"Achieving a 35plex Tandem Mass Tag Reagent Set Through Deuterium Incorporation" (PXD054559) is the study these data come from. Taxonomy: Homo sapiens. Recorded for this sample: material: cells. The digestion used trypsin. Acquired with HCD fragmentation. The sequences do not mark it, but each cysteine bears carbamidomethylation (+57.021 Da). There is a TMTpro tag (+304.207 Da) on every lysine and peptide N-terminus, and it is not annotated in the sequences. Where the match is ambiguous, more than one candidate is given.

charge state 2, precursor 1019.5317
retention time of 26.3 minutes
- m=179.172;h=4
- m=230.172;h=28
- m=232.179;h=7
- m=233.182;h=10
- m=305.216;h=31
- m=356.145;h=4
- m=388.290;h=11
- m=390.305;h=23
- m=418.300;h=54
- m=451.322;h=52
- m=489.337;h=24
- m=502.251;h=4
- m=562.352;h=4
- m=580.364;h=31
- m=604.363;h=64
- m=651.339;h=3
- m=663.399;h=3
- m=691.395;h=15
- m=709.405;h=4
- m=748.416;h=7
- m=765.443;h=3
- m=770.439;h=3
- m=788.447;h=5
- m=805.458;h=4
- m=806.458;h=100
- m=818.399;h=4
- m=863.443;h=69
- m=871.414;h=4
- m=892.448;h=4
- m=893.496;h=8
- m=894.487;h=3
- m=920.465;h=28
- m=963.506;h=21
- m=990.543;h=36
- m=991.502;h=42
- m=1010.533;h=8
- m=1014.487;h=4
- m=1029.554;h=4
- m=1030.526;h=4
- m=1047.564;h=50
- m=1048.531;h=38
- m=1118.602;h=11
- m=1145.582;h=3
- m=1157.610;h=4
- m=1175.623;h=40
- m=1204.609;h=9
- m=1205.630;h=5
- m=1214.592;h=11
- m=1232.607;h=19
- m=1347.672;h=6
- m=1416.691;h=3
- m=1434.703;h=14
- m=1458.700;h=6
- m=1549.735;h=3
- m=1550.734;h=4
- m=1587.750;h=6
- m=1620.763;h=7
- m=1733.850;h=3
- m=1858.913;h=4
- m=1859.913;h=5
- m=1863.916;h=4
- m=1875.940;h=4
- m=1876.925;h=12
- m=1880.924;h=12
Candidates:
1. LADSGDGAGPSPEEK [99%]
PTMs: only the fixed ones | Chemical formula: C74[13C]14H142N18[15N]4O32 | Error: -1.1 ppm | Matched intensity: 85% | Bond coverage: 14 of 14 | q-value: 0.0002 | From protein: G-patch domain and KOW motifs-containing protein (GPKOW, Q92917) | Organism: Homo sapiens
Assigned peaks: y1 451.322, y2 580.364, y3 709.405, y4 806.458, y5 893.496, y6 990.543, y7 1047.564, y8 1118.602, y9 1175.623, y11 1347.672, y12 1434.703, y13 1549.735, y14 1620.763, b1 418.300, b2 489.337, b3 604.363, b4 691.395, b5 748.416, b6 863.443, b7 920.465, b8 991.502, b9 1048.531, b10 1145.582, b11 1232.607, b13 1458.700, b14 1587.750, y2-H2O 562.352, y4-H2O 788.447, y7-H2O 1029.554, y9-H2O 1157.610, y12-H2O 1416.691, b11-H2O 1214.592, a1 390.305, a4 663.399, a8 963.506, a11 1204.609, precursor-H2O(2+) 1010.533, int. PEE 356.145, whole tag 305.216, y13+i 1550.734